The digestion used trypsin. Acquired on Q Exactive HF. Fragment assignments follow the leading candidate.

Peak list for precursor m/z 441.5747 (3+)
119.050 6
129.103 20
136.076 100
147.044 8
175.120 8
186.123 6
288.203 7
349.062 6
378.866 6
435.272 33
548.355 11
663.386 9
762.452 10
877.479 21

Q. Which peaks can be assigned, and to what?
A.
175.12  y1 +R
288.20  y2 +L
435.27  y3 +F
548.36  y4 +I
663.39  y5 +D
762.45  y6 +V
877.48  y7 +D
186.12  int. GK
136.08  immonium Y

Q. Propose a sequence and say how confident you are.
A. YPGKDVDIFLR
Est. probability: 0.99
Lower-ranked matches: nothing close